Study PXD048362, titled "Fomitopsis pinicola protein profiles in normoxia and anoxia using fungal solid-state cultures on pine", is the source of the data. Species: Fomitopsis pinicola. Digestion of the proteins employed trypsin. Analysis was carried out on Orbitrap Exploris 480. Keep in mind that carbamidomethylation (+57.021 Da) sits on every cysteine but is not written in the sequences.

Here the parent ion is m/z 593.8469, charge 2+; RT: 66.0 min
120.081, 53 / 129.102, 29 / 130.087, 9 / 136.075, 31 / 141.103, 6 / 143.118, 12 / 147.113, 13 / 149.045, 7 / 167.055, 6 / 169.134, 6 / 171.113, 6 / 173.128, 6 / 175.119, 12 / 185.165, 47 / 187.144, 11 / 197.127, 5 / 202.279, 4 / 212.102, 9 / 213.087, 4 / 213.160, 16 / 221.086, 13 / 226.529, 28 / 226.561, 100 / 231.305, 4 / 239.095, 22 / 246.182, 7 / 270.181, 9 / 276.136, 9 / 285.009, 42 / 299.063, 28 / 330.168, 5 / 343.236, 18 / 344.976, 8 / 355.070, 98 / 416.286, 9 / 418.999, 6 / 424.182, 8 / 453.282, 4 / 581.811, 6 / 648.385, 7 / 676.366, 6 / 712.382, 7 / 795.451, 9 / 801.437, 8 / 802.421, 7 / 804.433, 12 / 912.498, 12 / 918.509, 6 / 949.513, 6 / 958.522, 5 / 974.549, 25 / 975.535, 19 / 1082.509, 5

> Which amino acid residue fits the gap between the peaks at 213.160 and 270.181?
Taking the difference yields 57.021, in agreement with glycine (G), residue mass 57.021.

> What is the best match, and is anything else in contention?
VLGIECVGIVK
Estimated confidence: confident, 99%

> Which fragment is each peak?
147.113 = y1, 246.182 = y2, 416.286 = y4, 804.433 = y7, 974.549 = y9, 213.160 = b2, 270.181 = b3, 129.102 = y1-H2O, 130.087 = y1-NH3, 185.165 = a2

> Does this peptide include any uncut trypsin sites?
None present.

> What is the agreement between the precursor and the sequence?
Calc. m/z 593.8468, error +0.1 ppm.